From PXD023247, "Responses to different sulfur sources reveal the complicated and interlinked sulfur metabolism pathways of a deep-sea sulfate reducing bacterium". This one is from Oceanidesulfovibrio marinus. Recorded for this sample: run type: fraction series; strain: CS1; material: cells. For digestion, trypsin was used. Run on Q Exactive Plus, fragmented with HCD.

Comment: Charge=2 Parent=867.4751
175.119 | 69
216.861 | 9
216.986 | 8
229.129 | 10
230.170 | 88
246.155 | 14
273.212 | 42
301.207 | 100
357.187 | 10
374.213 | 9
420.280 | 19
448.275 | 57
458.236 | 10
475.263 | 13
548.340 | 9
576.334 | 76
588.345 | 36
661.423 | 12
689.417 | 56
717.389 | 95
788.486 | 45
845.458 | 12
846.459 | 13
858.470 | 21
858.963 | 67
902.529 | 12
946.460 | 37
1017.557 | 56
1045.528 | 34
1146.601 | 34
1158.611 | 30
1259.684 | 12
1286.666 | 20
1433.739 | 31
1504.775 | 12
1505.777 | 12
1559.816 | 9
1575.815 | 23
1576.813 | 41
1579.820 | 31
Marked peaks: 175.12 y1, 246.16 y2, 374.21 y3, 475.26 y4, 588.35 y5, 717.39 y6, 946.46 y8, 1045.53 y9, 1158.61 y10, 1286.67 y11, 1433.74 y12, 301.21 b1, 448.28 b2, 576.33 b3, 689.42 b4, 788.49 b5, 902.53 b6, 1017.56 b7, 1146.60 b8, 1259.68 b9, 1559.82 b12, 229.13 y2-NH3, 357.19 y3-NH3, 458.24 y4-NH3, 273.21 a1, 420.28 a2, 548.34 a3, 661.42 a4, 858.47 parent-H2O++, 858.96 parent-NH3++, 230.17 cleaved tag
What it could be:
* [TMT6plex]-AFQLVNDELTQAR | 0.99
Chemical formula: C73[13C]4H125N20[15N]O24 | Intensity explained: 87% | Bonds covered: 12 of 12 | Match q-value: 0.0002 | From protein: Phosphoenolpyruvate-protein phosphotransferase (ptsP, A0A6P1ZKA8) | Position in protein: 51-63 | Species: Oceanidesulfovibrio marinus